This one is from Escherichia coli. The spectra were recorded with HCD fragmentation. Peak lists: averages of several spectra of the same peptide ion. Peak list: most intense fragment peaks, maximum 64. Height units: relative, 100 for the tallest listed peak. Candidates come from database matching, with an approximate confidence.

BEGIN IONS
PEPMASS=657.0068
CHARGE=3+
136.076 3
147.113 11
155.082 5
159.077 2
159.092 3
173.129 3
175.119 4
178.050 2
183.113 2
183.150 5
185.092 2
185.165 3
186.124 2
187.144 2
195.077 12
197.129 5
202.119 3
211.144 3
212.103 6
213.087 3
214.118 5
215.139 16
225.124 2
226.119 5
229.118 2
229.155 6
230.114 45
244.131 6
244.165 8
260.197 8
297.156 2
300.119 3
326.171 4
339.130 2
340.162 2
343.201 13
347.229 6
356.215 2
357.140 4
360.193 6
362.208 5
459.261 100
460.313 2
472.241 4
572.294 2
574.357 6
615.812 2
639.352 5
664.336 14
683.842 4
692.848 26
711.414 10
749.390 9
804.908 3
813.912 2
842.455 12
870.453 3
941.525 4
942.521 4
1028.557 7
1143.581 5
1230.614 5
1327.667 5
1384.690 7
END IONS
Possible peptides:
1. TQLEIGPSDSVMHNLSLK (confidence 0.99)
Molecular formula: C84H141N23O29S
Calculated mass: 1967.9986 Da
Share of listed intensity explained: 53%
Backbone bonds with an ion: 16 of 17
Ion assignments: b2 = 230.114, y13++ = 692.848, y12++ = 664.336, b3 = 343.201, y7 = 842.455, y1 = 147.113, y6 = 711.414, y14++ = 749.390, y2 = 260.197, y9 = 1028.557, y13 = 1384.690, y5 = 574.357, b2-H2O = 212.103, y3 = 347.229, int(GP) = 155.082, y11 = 1230.614, y12 = 1327.667, y10 = 1143.581, b3-NH3 = 326.171, b4 = 472.241, y8 M+1 = 942.521, y8 = 941.525, int(GPSD) = 357.140, y13-H2O++ = 683.842, y16++ = 870.453, y15-H2O++ = 804.908, a2 = 202.119, int(PSD) = 300.119, b2-NH3 = 213.087, y4 = 460.313, y15++ = 813.912, int(PS) = 185.092, y10++ = 572.294, y6++ = 356.215, y11++ = 615.812